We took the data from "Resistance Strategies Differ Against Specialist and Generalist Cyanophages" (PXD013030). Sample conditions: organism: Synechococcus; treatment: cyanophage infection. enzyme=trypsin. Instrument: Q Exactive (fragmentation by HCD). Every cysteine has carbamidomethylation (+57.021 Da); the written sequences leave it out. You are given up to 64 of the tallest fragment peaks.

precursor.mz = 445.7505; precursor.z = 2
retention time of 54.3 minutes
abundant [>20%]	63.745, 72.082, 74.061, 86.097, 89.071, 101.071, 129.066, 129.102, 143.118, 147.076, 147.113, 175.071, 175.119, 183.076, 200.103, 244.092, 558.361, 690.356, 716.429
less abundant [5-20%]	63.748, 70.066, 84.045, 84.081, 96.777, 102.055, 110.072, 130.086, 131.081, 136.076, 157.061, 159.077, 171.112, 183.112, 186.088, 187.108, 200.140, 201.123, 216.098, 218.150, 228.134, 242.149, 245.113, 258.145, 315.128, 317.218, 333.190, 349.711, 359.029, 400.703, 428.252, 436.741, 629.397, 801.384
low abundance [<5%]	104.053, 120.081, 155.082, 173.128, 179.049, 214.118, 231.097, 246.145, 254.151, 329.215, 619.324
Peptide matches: {"SSSAIQVAK": "99%"}
Modifications: none; Calculated monoisotopic mass: 889.4869 Da; Error: -0.5 ppm; Intensity explained: 62%; Cleavages seen: 6 of 8; Neutral mass: 889.486 Da; Residues whose order the peaks leave open: I5-Q6
Ions assigned:
Imm-V: 72.082
Imm-Q-NH3: 84.045
Imm-K-NH3: 84.081
Imm-L/I: 86.097
Imm-Q: 101.071
y1-H2O: 129.102
y1-NH3: 130.086
internal SA-CO: 131.081
internal VA-CO: 143.118
a2: 147.076
y1: 147.113
b2-H2O: 157.061
internal SA: 159.077
internal VA: 171.112
b2: 175.071
y2-H2O: 200.140
y2-NH3: 201.123
y2: 218.150
internal QV: 228.134
internal IQ: 242.149
b3-H2O: 244.092
b4-H2O: 315.128
y3: 317.218
y7-H2O++: 349.711
y4-NH3: 428.252
precursor-H2O++: 436.741
y5: 558.361
y6: 629.397
y7: 716.429